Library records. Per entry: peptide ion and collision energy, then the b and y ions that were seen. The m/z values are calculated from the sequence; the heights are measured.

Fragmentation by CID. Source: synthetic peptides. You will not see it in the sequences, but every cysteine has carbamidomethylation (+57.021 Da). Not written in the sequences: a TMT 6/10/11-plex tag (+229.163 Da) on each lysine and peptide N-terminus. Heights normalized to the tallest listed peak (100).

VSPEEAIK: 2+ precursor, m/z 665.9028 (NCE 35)
329.24 45 b1
376.28 45 y1
416.27 47 b2
458.27 2 y6 2+
489.36 22 y2
501.79 2 y7 2+
560.40 41 y3
642.37 25 b4
689.44 23 y4
771.41 35 b5
818.48 7 y5
842.45 26 b6
915.53 93 y6
955.53 33 b7
1002.57 100 y7

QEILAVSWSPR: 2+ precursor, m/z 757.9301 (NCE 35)
272.17 7 y2
358.23 37 b1
359.20 11 y3
458.26 2 y8 2+
487.27 100 b2
545.28 11 y4
579.32 2 y10 2+
600.36 69 b3
632.32 48 y5
713.44 74 b4
731.38 41 y6
784.48 80 b5
802.42 58 y7
883.55 69 b6
915.50 73 y8
970.58 34 b7
1028.59 80 y9
1156.66 4 b8
1157.63 67 y10
1243.69 21 b9
1340.74 10 b10

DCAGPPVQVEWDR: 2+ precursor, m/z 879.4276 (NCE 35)
290.15 2 y2
345.20 40 b1
476.23 38 y3
505.23 51 b2
563.29 4 y9 2+
576.26 51 b3
605.27 24 y4
627.32 1 y11 2+
633.29 100 b4
704.34 18 y5
707.33 2 y12 2+
730.34 19 b5
827.39 6 b6
832.39 18 y6
926.46 44 b7
931.46 5 y7
1028.52 21 y8
1054.52 51 b8
1125.57 99 y9
1153.59 32 b9
1182.59 86 y10
1253.63 34 y11
1282.63 60 b10
1413.66 53 y12
1468.71 6 b11
1583.74 70 b12

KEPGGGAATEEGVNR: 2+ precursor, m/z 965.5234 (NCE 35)
445.25 20 y4
528.32 3 b7 2+
559.27 11 y12 2+
563.83 3 b8 2+
574.29 20 y5
587.43 32 b1
672.31 1 y14 2+
678.88 2 b10 2+
703.34 3 y6
716.47 57 b2
743.40 9 b11 2+
771.91 14 b12 2+
804.38 4 y7
821.45 7 b13 2+
870.54 3 b4
875.42 5 y8
878.47 22 b14 2+
927.57 10 b5
946.46 7 y9
984.59 4 b6
1003.48 5 y10
1055.62 6 b7
1060.50 6 y11
1117.52 4 y12
1126.66 7 b8
1214.58 100 y13
1227.71 2 b9
1343.62 17 y14
1356.75 22 b10
1485.79 26 b11
1641.88 3 b13
1755.93 10 b14

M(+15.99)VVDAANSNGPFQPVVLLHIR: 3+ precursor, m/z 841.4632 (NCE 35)
288.20 3 y2
326.22 1 y5 2+
375.75 2 y6 2+
377.21 6 b1
425.26 11 y3
473.81 7 y8 2+
476.27 4 b2
537.84 3 y9 2+
538.35 14 y4
575.34 11 b3
611.38 4 y10 2+
651.43 22 y5
659.90 3 y11 2+
690.37 13 b4
750.50 17 y6
761.41 17 b5
788.95 16 y14 2+
832.44 30 b6
845.97 2 y15 2+
849.57 6 y7
881.49 6 y16 2+
917.01 8 y17 2+
946.49 100 b7
974.52 4 y18 2+
1024.06 5 y19 2+
1033.52 13 b8
1073.59 9 y20 2+
1074.68 14 y9
1118.09 8 b19 2+
1147.56 18 b9
1174.64 12 b20 2+
1204.58 15 b10
1221.75 3 y10
1318.80 6 y11
1375.82 4 y12
1448.70 3 b12
1489.86 1 y13
1576.76 6 b13

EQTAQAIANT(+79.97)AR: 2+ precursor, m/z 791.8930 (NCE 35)
246.16 53 y2
359.21 30 b1
427.17 4 y3
462.72 1 y8 2+
487.27 25 b2
498.24 2 y9 2+
541.21 7 y4
548.76 1 y10 2+
588.32 28 b3
612.25 35 y5
659.36 33 b4
725.33 45 y6
796.37 4 y7
858.45 68 b6
924.43 1 y8
971.54 100 b7
995.47 13 y9
1042.57 48 b8
1096.51 11 y10
1156.62 37 b9
1224.57 3 y11
1337.63 2 b10
1408.67 7 b11

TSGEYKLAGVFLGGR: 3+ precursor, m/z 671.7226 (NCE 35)
232.14 1 y2
289.16 4 y3
331.22 6 b1
402.25 5 y4
418.25 5 b2
475.27 6 b3
549.31 32 y5
562.82 68 b6 2+
604.31 33 b4
619.36 51 b7 2+
623.90 16 y10 2+
648.38 8 y6
654.88 50 b8 2+
683.39 34 b9 2+
705.40 100 y7
732.93 78 b10 2+
767.38 7 b5
769.95 8 y12 2+
776.44 33 y8
798.46 30 y13 2+
806.46 70 b11 2+
841.97 54 y14 2+
863.00 32 b12 2+
889.53 21 y9
891.51 23 b13 2+
920.02 45 b14 2+
1308.76 2 b8
1682.94 1 y14

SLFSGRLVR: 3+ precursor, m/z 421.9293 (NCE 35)
175.12 48 y1
272.19 4 y4 2+
274.19 28 y2
300.70 10 y5 2+
317.20 20 b1
344.22 4 y6 2+
387.27 36 y3
430.29 66 b2
439.26 38 b6 2+
474.29 12 y8 2+
495.80 36 b7 2+
545.33 100 b8 2+
577.35 36 b3
664.39 12 b4
721.41 4 b5

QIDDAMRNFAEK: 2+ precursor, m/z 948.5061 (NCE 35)
358.23 23 b1
376.28 36 y1
471.31 12 b2
505.32 12 y2
530.28 6 b7 2+
562.81 2 y7 2+
576.36 17 y3
586.34 74 b3
587.30 28 b8 2+
598.33 38 y8 2+
655.84 87 y9 2+
660.83 4 b9 2+
696.35 7 b10 2+
701.37 100 b4
713.35 6 y10 2+
723.42 15 y4
760.87 29 b11 2+
769.90 11 y11 2+
772.40 11 b5
837.47 22 y5
903.44 11 b6
993.57 7 y6
1059.55 9 b7
1124.61 6 y7
1173.59 6 b8
1195.65 88 y8
1310.67 46 y9
1320.66 14 b9
1391.69 7 b10
1425.70 8 y10
1520.74 19 b11
1538.78 15 y11